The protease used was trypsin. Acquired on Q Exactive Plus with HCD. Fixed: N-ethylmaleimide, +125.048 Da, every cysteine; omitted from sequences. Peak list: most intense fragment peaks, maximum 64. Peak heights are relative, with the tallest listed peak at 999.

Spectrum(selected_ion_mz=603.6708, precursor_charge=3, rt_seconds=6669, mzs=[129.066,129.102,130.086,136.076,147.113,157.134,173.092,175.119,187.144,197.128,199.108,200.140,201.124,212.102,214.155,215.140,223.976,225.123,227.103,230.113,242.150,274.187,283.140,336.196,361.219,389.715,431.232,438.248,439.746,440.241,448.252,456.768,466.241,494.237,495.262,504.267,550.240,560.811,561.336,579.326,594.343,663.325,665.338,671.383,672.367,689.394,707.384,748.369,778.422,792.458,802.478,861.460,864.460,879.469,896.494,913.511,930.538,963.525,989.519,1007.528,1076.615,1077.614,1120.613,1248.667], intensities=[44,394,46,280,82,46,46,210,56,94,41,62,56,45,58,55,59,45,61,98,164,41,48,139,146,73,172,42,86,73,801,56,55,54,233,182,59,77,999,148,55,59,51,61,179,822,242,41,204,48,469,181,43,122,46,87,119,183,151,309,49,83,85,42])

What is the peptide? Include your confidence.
{"LTNHLQATQLQISSVR": "near certain, 99%"}

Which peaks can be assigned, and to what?
int. AT 173.09
y1+ 175.12
a2+ 187.14
b2-H2O+ 197.13
int. IS 201.12
int. TQ-H2O 212.10
int. LQ-CO 214.16
b2+ 215.14
int. TQ 230.11
int. LQ 242.15
y2+ 274.19
y6-H2O++ 336.20
y3+ 361.22
b7++ 389.72
a4+ 438.25
b8++ 440.24
y4+ 448.25
y8-H2O++ 456.77
b4+ 466.24
b9-H2O++ 495.26
b9++ 504.27
b10++ 560.81
y5+ 561.34
b5+ 579.33
y6-H2O+ 671.38
y6-NH3+ 672.37
y6+ 689.39
b6+ 707.38
b7+ 778.42
y7+ 802.48
b8-H2O+ 861.46
b8+ 879.47
y8-NH3+ 913.51
y8+ 930.54
b9-H2O+ 989.52
b9+ 1007.53
b10+ 1120.61
b11+ 1248.67

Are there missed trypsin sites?
It has none.

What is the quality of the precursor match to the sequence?
The theoretical value, m/z 603.6708, yields a relative error of +0.1 ppm.

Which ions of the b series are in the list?
b2, b4, b5, b6, b7, b8, b9, b10 and b11.

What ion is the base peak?
Peak m/z 561.336 -> y5+: the last 5 residues (ISSVR), charge 1+.